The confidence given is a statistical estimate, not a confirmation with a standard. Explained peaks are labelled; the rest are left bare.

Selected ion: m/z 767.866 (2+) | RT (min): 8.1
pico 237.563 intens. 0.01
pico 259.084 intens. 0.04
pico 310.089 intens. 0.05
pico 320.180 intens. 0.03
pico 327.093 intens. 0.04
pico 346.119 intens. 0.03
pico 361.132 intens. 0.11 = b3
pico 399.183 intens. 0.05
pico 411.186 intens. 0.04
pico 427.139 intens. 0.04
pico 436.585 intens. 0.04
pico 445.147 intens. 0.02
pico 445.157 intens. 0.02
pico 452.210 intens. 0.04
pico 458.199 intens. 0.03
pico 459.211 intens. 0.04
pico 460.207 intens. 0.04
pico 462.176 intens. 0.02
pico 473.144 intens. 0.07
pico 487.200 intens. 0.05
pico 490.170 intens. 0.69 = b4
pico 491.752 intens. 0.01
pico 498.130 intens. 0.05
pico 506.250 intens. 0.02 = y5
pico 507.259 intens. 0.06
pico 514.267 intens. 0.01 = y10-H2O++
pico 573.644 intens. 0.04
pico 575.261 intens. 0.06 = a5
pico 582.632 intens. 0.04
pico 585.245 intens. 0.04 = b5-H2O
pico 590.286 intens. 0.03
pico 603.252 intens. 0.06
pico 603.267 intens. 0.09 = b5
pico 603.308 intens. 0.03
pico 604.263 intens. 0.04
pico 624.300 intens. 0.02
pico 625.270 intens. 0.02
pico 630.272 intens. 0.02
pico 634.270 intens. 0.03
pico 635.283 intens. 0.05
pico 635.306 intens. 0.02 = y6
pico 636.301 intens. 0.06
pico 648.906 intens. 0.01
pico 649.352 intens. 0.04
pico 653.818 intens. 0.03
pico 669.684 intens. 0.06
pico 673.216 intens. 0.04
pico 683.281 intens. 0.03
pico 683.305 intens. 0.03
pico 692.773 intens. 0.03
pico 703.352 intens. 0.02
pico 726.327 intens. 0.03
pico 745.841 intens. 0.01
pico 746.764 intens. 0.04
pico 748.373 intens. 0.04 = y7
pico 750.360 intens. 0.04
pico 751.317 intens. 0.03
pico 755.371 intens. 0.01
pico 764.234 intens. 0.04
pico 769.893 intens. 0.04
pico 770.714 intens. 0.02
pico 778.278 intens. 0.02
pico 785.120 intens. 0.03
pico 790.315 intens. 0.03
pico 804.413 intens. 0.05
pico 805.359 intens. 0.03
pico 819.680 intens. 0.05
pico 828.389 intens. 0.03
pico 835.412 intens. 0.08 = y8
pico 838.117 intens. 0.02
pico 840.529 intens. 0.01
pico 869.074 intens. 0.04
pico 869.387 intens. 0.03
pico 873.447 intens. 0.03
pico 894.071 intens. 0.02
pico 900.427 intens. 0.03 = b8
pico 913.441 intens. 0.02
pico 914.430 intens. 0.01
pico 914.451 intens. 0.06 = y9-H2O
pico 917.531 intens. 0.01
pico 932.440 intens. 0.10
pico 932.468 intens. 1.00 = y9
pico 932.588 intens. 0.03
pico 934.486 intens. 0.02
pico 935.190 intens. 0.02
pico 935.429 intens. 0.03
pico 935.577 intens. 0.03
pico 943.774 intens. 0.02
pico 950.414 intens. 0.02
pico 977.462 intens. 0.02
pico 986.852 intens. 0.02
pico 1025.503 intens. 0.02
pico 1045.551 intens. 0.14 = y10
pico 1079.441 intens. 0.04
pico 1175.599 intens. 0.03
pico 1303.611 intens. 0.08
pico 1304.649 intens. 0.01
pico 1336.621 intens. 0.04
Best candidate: [+57.0215]-SSEELPSLENTGSK
Certainty: 70%
Runners-up: something unlisted, 30%
Neutral mass: 1533.717 Da

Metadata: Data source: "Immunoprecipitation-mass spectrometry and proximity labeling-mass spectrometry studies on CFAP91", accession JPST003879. Sample from Mus musculus. Conditions of this sample: method: nanoLC-MS/MS, timsTOF Pro. Enzyme used for proteolysis: trypsin.